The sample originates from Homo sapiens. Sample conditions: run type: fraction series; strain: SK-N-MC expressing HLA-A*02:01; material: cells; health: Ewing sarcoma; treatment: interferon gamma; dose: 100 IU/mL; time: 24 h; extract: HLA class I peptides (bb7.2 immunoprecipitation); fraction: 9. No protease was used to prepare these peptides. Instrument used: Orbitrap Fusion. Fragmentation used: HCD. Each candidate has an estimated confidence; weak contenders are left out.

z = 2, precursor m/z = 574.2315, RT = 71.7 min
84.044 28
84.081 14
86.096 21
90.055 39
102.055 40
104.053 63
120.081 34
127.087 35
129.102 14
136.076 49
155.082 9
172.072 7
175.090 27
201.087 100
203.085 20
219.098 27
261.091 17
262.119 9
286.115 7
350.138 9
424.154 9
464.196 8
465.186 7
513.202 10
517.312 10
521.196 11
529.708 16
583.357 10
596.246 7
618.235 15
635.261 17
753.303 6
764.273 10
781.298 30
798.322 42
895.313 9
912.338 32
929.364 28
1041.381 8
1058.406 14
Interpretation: AMFNGNYMEA (98%)
Molecular formula: C49H70N12O16S2
Cleavages seen: 6 of 9
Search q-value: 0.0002
Protein match: Rho-related BTB domain-containing protein 3 (RHOBTB3, O94955)
Neutral mass: 1146.448 Da
Residues whose order the peaks leave open: A1-M2, F3-N4, G5-N6
Fragment ions:
m/z 84.044: Imm-E-H2O
m/z 90.055: y1
m/z 102.055: Imm-E
m/z 104.053: Imm-M
m/z 120.081: Imm-F
m/z 136.076: Imm-Y
m/z 172.072: int(NG)
m/z 175.090: a2
m/z 201.087: y2-H2O
m/z 203.085: b2
m/z 219.098: y2
m/z 261.091: int(ME)
m/z 262.119: int(FN)
m/z 286.115: int(NGN)
m/z 350.138: y3
m/z 424.154: int(YME)
m/z 464.196: b4
m/z 513.202: y4
m/z 618.235: b6-NH3
m/z 635.261: b6
m/z 781.298: b7-NH3
m/z 798.322: b7
m/z 912.338: b8-NH3
m/z 929.364: b8
m/z 1041.381: b9-NH3
m/z 1058.406: b9